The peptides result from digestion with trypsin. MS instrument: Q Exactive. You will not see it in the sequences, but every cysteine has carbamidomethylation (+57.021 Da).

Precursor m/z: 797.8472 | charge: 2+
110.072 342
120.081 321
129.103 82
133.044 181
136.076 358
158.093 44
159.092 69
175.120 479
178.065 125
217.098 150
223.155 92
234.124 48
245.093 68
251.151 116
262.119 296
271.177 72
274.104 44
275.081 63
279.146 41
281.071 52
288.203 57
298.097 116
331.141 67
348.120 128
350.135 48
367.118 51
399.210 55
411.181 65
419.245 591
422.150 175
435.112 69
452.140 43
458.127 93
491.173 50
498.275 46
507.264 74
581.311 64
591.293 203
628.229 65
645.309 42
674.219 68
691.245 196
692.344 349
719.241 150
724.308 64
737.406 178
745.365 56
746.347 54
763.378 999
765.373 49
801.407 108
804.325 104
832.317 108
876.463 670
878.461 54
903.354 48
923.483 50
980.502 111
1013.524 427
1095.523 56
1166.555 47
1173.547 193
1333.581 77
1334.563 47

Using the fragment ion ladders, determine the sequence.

From precursor m/z 797.8472 and charge 2+, the neutral mass comes to 1593.680 Da.

y-ion series, C-terminus onward, starting at 19.018 (water plus a proton):
y1 175.120: +156.102 = R
y2 288.203: +113.083 = L/I
y3 419.245: +131.042 = M
y5 591.293: +172.048 = possibly D + G (order not shown)
y6 692.344: +101.051 = T
y7 763.378: +71.034 = A
y8 876.463: +113.085 = L/I
y9 1013.524: +137.061 = H
y10 1173.547: +160.023 = C(+57.02)
y11 1333.581: +160.034 = C(+57.02)
Spacing between the final y ion and MH+: 261.11 = possibly F + N (order not shown)

With a proton (1.007) as the starting point, the b ladder from the N-terminus reads:
b2 262.119: +261.112 = possibly F + N (order not shown)
b3 422.150: +160.031 = C(+57.02)
b5 719.241: +297.091 = possibly C(+57.02) + H (order not shown)
b6 832.317: +113.076 = L/I
b7 903.354: +71.037 = A

So far the sequence reads <261.112>CCHLAT<172.048>MLR, with masses in place of the unread parts. L is written for L/I.

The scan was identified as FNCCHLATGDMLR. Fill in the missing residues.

261.112 Da is FN, whose residues add up to 261.111.
172.048 Da is GD, whose residues add up to 172.048.
Peptide mass: 1593.685 Da (calculated).

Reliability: 0.99
Annotated peaks: 110.07 is immonium H, 120.08 is immonium F, 133.04 is immonium C(cam), 158.09 is y1-NH3, 175.12 is y1, 223.16 is HL-CO internal, 234.12 is a2, 245.09 is b2-NH3, 251.15 is HL internal, 262.12 is b2, 271.18 is y2-NH3, 274.10 is TGD internal, 275.08 is NC internal, 288.20 is y2, 298.10 is CH internal, 411.18 is CHL internal, 419.25 is y3, 422.15 is b3, 435.11 is NCC internal, 458.13 is CCH internal, 507.26 is y9++, 591.29 is y5, 691.25 is a5, 692.34 is y6, 719.24 is b5, 724.31 is y12++, 745.37 is y7-H2O, 746.35 is y7-NH3, 763.38 is y7, 804.33 is a6, 832.32 is b6, 876.46 is y8, 903.35 is b7, 1013.52 is y9, 1173.55 is y10, 1333.58 is y11